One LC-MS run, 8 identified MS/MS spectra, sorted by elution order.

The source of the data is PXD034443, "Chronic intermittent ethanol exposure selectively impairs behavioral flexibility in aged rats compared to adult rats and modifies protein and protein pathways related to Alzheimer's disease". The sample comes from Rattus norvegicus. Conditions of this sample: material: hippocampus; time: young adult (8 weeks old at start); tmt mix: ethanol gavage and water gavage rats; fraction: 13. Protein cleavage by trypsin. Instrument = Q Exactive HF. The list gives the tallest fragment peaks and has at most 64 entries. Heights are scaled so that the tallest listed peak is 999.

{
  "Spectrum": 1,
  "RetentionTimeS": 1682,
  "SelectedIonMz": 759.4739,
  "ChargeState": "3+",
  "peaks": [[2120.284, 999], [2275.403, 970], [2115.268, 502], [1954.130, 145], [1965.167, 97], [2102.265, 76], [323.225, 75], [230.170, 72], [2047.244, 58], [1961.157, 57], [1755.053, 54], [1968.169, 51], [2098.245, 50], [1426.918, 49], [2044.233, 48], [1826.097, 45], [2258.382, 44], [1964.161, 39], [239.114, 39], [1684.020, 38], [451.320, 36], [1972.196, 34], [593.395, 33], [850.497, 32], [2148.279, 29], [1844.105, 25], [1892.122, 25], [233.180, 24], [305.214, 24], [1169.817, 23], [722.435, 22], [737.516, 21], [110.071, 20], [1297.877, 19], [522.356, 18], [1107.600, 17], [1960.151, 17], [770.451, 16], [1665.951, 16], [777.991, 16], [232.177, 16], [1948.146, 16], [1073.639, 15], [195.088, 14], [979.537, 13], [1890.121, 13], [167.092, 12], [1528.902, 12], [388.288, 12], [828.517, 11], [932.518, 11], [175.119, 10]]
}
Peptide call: [TMTpro]-K[TMTpro]K[TMTpro]QEQEAAK[TMTpro] (confidence 90%)
PTMs: a TMTpro tag on the N-terminus, a TMTpro tag on K1, a TMTpro tag on K2 and a TMTpro tag on K9
Elemental formula: C76[13C]28H178N18[15N]8O28
Monoisotopic mass: 2275.4006 Da
Precursor mass error: -0.3 ppm
Explained intensity: 12%
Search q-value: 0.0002
Species: Rattus norvegicus
Order not shown by the fragments: none
Peak assignments: y1 = 451.320, y2 = 522.356, y3 = 593.395, y4 = 722.435, y5 = 850.497, y6 = 979.537, y7 = 1107.600, y8++ = 770.451, b1 = 737.516, b2 = 1169.817, b3 = 1297.877, b4 = 1426.918, b5++ = 777.991, b6 = 1684.020, b7 = 1755.053, b8 = 1826.097, whole tag = 305.214

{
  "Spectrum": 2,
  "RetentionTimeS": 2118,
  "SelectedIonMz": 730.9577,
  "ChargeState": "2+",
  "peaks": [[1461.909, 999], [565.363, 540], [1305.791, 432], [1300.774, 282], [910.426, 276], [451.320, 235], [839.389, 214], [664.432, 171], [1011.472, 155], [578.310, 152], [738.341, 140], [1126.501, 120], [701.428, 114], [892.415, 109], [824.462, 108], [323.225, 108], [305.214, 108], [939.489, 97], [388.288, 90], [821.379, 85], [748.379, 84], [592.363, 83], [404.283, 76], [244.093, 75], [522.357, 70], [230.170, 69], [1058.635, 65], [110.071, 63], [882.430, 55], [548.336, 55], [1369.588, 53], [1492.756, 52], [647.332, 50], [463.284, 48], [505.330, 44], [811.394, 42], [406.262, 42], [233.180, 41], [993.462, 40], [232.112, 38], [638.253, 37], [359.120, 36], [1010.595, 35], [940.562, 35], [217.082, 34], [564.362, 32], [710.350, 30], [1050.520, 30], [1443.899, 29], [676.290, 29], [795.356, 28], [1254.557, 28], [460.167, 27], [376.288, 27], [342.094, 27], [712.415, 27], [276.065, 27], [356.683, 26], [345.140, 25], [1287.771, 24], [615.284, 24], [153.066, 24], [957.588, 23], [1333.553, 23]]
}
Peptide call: [TMTpro]-VTSHPLAK[TMTpro] (confidence 90%)
PTMs: a TMTpro tag on the N-terminus and a TMTpro tag on K8
Elemental formula: C54[13C]14H115N13[15N]4O17
Monoisotopic mass: 1459.9008 Da
Precursor mass error: +0.0 ppm
Explained intensity: 12%
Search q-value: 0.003
Species: Rattus norvegicus
Order not shown by the fragments: H4-L6
Peak assignments: y1 = 451.320, y2 = 522.357, b1 = 404.283, b2 = 505.330, b3 = 592.363, b7 = 1010.595, a1 = 376.288, a3 = 564.362, immonium H = 110.071, whole tag = 305.214

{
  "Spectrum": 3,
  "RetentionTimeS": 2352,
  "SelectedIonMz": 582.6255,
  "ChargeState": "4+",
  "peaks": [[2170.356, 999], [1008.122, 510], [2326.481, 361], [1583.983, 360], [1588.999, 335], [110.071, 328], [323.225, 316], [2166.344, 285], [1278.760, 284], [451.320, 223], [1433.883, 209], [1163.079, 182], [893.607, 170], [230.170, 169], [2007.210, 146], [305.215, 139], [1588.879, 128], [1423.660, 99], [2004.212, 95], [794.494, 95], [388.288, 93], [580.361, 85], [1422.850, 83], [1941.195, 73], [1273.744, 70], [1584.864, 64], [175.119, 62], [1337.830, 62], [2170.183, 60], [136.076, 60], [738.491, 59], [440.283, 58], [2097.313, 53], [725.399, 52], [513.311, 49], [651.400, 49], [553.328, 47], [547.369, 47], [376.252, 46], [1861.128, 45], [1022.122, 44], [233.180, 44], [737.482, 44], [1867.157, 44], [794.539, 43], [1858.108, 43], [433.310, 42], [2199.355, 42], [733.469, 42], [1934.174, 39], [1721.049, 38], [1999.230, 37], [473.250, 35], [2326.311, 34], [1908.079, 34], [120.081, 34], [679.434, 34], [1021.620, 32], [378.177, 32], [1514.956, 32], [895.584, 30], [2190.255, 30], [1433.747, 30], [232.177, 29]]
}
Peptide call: [TMTpro]-GK[TMTpro]VPPEK[TMTpro]VEK[TMTpro] (confidence 90%)
PTMs: a TMTpro tag on the N-terminus, a TMTpro tag on K2, a TMTpro tag on K7 and a TMTpro tag on K10
Elemental formula: C82[13C]28H187N17[15N]8O27
Monoisotopic mass: 2326.4730 Da
Precursor mass error: -0.1 ppm
Explained intensity: 11%
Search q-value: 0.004
Species: Rattus norvegicus
Order not shown by the fragments: G1-K2, P5-K7
Peak assignments: y1 = 451.320, y2 = 580.361, y3 = 679.434, y6 = 1337.830, b2 = 794.539, b3 = 893.607, y1-H2O = 433.310, y4-H2O++ = 547.369, whole tag = 305.215

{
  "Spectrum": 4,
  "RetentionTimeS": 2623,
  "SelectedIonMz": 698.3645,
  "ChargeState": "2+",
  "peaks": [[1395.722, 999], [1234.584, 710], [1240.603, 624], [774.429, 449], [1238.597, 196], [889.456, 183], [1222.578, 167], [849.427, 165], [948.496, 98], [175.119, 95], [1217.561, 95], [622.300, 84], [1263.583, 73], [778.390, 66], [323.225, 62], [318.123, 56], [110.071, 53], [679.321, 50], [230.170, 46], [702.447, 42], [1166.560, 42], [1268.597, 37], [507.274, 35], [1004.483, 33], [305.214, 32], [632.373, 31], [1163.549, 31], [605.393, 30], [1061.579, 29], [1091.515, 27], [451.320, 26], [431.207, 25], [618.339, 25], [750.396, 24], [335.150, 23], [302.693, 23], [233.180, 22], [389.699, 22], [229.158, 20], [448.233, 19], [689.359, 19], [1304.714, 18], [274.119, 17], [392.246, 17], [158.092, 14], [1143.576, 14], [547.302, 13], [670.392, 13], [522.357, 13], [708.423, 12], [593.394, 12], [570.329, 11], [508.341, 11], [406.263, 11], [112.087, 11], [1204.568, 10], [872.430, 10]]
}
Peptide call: [TMTpro]-SDDGVAVIC[Carbamidomethyl]R (confidence 99%)
PTMs: a TMTpro tag on the N-terminus and carbamidomethylation on C9
Elemental formula: C51[13C]7H99N15[15N]2O20S
Monoisotopic mass: 1394.7149 Da
Precursor mass error: -0.3 ppm
Explained intensity: 51%
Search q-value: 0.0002
Species: Rattus norvegicus
Order not shown by the fragments: none
Peak assignments: y1 = 175.119, y2 = 335.150, y3 = 448.233, y4 = 547.302, y5 = 618.339, y7 = 774.429, y8 = 889.456, y9 = 1004.483, b1 = 392.246, b2 = 507.274, b3 = 622.300, b4 = 679.321, b5 = 778.390, b6 = 849.427, b7 = 948.496, b8 = 1061.579, y1-NH3 = 158.092, y2-NH3 = 318.123, y3-NH3 = 431.207, y8-NH3 = 872.430, a5 = 750.396, precursor-H2O++ = 689.359, precursor = 1395.722, immonium R-NH3 = 112.087, whole tag = 305.214

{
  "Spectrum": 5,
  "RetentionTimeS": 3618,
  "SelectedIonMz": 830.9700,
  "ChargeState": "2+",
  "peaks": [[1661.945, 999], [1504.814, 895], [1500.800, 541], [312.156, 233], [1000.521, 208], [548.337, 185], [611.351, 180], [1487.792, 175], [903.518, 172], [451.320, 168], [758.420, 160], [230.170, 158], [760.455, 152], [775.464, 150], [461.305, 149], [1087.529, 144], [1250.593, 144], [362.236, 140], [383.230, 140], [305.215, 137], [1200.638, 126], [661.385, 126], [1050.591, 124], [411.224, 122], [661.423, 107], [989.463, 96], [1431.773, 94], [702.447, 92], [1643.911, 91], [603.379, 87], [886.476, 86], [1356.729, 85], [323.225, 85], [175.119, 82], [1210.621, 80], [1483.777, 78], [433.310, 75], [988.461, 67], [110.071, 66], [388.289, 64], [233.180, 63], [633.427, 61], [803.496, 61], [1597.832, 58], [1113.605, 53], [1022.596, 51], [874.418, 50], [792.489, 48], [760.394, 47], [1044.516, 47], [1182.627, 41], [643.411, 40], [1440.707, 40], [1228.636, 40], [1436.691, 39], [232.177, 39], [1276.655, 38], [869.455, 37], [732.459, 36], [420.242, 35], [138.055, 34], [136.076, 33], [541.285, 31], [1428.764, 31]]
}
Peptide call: [TMTpro]-GVSINQFC[Carbamidomethyl]K[TMTpro] (confidence 99%)
PTMs: a TMTpro tag on the N-terminus, carbamidomethylation on C8 and a TMTpro tag on K9
Elemental formula: C61[13C]14H123N15[15N]4O20S
Monoisotopic mass: 1659.9264 Da
Precursor mass error: -0.5 ppm
Explained intensity: 31%
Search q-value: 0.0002
Species: Rattus norvegicus
Order not shown by the fragments: none
Peak assignments: y1 = 451.320, y2 = 611.351, y3 = 758.420, y4 = 886.476, y5 = 1000.521, y6 = 1113.605, y7 = 1200.638, b1 = 362.236, b2 = 461.305, b3 = 548.337, b4 = 661.423, b5 = 775.464, b6 = 903.518, b7 = 1050.591, b8 = 1210.621, y4-NH3 = 869.455, y7-H2O = 1182.627, b4-H2O = 643.411, a2 = 433.310, a4 = 633.427, a7 = 1022.596, whole tag = 305.215

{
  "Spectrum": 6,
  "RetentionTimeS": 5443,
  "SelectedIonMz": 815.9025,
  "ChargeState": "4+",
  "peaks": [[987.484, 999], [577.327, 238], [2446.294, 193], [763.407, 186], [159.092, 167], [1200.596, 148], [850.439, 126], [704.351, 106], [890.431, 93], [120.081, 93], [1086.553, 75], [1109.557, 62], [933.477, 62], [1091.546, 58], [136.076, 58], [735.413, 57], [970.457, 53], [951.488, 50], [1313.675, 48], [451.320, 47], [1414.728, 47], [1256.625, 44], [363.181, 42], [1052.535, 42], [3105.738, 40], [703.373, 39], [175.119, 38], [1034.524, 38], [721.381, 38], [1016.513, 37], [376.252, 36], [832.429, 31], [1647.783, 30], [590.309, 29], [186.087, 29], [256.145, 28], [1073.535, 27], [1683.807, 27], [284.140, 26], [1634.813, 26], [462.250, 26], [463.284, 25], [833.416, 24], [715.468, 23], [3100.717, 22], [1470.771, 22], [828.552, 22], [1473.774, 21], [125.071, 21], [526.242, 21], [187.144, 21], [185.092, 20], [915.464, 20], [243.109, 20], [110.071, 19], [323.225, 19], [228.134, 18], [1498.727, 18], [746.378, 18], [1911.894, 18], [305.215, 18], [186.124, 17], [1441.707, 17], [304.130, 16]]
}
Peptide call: [TMTpro]-ASNWSTTGFGQGQGYTINVPWNQVGMR (confidence 99%)
PTMs: a TMTpro tag on the N-terminus
Elemental formula: C138[13C]7H215N39[15N]2O43S
Monoisotopic mass: 3259.5794 Da
Precursor mass error: +0.5 ppm
Explained intensity: 82%
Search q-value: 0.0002
Species: Rattus norvegicus
Order not shown by the fragments: G10-Q11, G25-M26
Peak assignments: y1 = 175.119, y3 = 363.181, y4 = 462.250, y5 = 590.309, y6 = 704.351, y7 = 890.431, y8 = 987.484, y9 = 1086.553, y10 = 1200.596, y11 = 1313.675, y12 = 1414.728, y14 = 1634.813, b1 = 376.252, b2 = 463.284, b3 = 577.327, b4 = 763.407, b5 = 850.439, b6 = 951.488, b7 = 1052.535, b8 = 1109.557, b9 = 1256.625, b11 = 1441.707, b12 = 1498.727, b14 = 1683.807, y8-NH3 = 970.457, b4-NH3 = 746.378, b5-H2O = 832.429, b5-NH3 = 833.416, b6-H2O = 933.477, b7-H2O = 1034.524, b8-H2O = 1091.546, a4 = 735.413, internal-GQ = 186.087, internal-IN = 228.134, internal-NQ = 243.109, internal-PW-CO = 256.145, internal-PW = 284.140, internal-PWNQ = 526.242, immonium F = 120.081, immonium Y = 136.076, immonium W = 159.092, whole tag = 305.215

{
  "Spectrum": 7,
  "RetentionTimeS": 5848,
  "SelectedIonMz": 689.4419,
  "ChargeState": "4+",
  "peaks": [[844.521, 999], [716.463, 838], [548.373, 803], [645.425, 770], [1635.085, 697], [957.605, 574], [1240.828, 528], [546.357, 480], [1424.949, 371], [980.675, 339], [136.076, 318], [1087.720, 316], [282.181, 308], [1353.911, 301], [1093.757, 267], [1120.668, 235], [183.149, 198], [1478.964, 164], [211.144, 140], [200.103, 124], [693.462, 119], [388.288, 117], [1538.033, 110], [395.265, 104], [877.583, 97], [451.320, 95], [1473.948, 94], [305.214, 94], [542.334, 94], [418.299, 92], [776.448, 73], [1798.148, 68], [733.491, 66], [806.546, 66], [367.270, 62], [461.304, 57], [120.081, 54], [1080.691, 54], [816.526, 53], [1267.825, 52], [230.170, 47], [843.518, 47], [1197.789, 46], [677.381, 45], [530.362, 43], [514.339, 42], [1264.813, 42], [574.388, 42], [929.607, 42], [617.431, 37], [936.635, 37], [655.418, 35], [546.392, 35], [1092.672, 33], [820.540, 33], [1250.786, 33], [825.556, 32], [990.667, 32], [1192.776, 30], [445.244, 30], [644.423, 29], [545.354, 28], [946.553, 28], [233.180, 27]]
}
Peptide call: [TMTpro]-LQVAQLYPIAIFIK[TMTpro]PK[TMTpro] (confidence 99%)
PTMs: a TMTpro tag on the N-terminus, a TMTpro tag on K14 and a TMTpro tag on K16
Elemental formula: C115[13C]21H223N23[15N]6O29
Monoisotopic mass: 2753.7393 Da
Precursor mass error: -0.3 ppm
Explained intensity: 84%
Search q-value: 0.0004
Species: Rattus norvegicus
Order not shown by the fragments: none
Peak assignments: y1 = 451.320, y2 = 548.373, y3 = 980.675, y4 = 1093.757, y5 = 1240.828, y6 = 1353.911, y7 = 1424.949, y8 = 1538.033, y9 = 1635.085, y10 = 1798.148, b1 = 418.299, b2 = 546.357, b3 = 645.425, b4 = 716.463, b5 = 844.521, b6 = 957.605, b7 = 1120.668, y2-H2O = 530.362, a3 = 617.431, a5 = 816.526, a6 = 929.607, a7 = 1092.672, internal-PI-CO = 183.149, internal-AQ = 200.103, internal-PI = 211.144, internal-PIA = 282.181, internal-PIAI = 395.265, internal-YPIA = 445.244, internal-PIAIF = 542.334, internal-IK[TMTpro] = 546.392, internal-PIAIFI = 655.418, internal-FIK[TMTpro] = 693.462, internal-IFIK[TMTpro] = 806.546, immonium F = 120.081, immonium Y = 136.076, whole tag = 305.214

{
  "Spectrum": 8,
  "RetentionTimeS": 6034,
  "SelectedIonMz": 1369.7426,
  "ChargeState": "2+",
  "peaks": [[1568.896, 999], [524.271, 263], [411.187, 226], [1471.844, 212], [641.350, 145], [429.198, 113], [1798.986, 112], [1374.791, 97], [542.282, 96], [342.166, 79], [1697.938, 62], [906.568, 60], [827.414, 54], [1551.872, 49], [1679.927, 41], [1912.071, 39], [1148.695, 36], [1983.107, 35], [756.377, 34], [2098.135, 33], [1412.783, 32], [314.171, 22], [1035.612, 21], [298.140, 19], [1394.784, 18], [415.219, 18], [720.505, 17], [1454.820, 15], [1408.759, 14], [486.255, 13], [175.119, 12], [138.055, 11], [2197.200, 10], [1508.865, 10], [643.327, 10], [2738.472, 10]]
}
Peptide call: [Acetyl]-ADLSLVDALTEPPPEIEGEIK[TMTpro]R (confidence 99%)
PTMs: acetylation on the N-terminus and a TMTpro tag on K21
Elemental formula: C115[13C]7H201N27[15N]2O41
Monoisotopic mass: 2737.4710 Da
Precursor mass error: -0.1 ppm
Explained intensity: 96%
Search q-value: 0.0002
Species: Rattus norvegicus
Order not shown by the fragments: A1-L3, P14-E15, G18-E19, I20-K21
Peak assignments: y1 = 175.119, y3 = 720.505, y5 = 906.568, y6 = 1035.612, y7 = 1148.695, y9 = 1374.791, y10 = 1471.844, y11 = 1568.896, y12 = 1697.938, y13 = 1798.986, y14 = 1912.071, y15 = 1983.107, y16 = 2098.135, y17 = 2197.200, b3 = 342.166, b4 = 429.198, b5 = 542.282, b6 = 641.350, b7 = 756.377, b8 = 827.414, y10-NH3 = 1454.820, y11-NH3 = 1551.872, y12-H2O = 1679.927, b4-H2O = 411.187, b5-H2O = 524.271, a3 = 314.171, precursor = 2738.472, internal-SLVD = 415.219